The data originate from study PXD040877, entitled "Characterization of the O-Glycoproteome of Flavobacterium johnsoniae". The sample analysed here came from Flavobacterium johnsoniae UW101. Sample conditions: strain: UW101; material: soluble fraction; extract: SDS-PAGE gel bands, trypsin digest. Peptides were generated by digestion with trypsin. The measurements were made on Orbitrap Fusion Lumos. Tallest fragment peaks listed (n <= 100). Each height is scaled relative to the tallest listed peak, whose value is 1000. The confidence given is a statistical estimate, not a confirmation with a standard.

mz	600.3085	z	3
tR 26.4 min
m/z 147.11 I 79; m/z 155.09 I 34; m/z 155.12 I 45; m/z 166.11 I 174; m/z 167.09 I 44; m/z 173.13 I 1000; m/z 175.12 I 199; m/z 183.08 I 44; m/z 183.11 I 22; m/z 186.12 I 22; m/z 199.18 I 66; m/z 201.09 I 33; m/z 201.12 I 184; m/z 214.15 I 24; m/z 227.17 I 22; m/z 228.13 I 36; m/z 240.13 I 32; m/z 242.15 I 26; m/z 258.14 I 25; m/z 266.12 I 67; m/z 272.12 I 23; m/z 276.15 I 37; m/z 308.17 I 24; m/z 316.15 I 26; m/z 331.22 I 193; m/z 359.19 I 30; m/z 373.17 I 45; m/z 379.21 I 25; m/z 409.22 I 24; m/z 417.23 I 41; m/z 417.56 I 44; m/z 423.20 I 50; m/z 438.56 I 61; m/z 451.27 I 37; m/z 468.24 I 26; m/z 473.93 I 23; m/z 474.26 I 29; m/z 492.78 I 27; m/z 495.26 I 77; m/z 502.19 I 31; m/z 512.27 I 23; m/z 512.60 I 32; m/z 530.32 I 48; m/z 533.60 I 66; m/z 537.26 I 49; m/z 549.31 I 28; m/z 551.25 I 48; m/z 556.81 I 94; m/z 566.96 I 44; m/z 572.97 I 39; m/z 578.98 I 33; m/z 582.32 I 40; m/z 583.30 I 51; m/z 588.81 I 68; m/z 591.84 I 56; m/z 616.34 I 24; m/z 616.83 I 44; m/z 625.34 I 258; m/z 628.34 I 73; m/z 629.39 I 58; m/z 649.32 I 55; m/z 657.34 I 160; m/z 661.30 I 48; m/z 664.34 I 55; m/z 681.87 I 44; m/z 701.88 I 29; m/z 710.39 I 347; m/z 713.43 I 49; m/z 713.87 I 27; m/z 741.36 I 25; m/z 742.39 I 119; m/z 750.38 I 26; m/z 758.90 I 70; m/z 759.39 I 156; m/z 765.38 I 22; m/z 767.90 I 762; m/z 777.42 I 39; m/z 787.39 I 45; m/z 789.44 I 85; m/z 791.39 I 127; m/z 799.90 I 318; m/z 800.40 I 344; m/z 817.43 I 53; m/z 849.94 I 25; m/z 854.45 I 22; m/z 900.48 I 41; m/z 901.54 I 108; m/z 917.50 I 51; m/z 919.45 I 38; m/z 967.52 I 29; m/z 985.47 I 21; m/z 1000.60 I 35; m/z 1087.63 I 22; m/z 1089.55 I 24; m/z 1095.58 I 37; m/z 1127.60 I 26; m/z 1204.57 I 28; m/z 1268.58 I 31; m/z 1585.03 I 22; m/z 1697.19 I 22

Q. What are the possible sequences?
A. TVDGIHQILTQM(+15.99)DRR (very high)

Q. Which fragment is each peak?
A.
| m/z | ion |
|---|---|
| 173.13 | a2 |
| 767.90 | y13-CH4SO^2 |
| 710.39 | y12-CH4SO^2 |
| 800.40 | y13^2 iso1 |
| 799.90 | y13^2 |
| 625.34 | y10-CH4SO^2 |
| 175.12 | y1 |
| 331.22 | y2 |
| 201.12 | b2 |
| 166.11 | y2^2 |
| 657.34 | y10^2 |
| 791.39 | y13-NH3^2 |
| 742.39 | y12^2 |
| 556.81 | y9-CH4SO^2 |
| 495.26 | y12^3 |
| 588.81 | y9^2 |
| 533.60 | y13^3 |
| 423.20 | int DGIH |
| 373.17 | b4 |
| 578.98 | prec-CH4SO^3 |
| 713.87 | y11^2 |
| 468.24 | y7^2 |
| 316.15 | b3 |
| 379.21 | int IHQ |
| 308.17 | int GIH |
| 272.12 | int VDG |
| 183.11 | b2-H2O |